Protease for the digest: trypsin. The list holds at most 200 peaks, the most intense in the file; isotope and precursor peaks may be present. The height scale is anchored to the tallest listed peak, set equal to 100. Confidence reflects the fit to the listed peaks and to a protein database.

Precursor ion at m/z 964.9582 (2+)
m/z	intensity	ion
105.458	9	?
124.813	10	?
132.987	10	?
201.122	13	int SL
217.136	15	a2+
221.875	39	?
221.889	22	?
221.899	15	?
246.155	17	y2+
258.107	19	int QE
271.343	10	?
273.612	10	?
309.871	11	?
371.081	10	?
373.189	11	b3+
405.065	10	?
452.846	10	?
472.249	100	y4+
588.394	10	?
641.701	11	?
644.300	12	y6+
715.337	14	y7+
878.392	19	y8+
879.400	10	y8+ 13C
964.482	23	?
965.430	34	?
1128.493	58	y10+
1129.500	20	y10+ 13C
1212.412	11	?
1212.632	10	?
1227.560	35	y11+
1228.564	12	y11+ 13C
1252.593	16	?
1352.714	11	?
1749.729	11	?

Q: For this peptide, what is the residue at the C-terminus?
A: Arginine [R].

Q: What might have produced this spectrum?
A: MIQESLVYSYAGDPEAR, probability 99%

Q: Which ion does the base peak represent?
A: For m/z 472.249, the assignment is y4+: the last 4 residues (PEAR), charge 1+.

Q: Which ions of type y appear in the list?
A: y2, y4, y6, y7, y8, y10 and y11.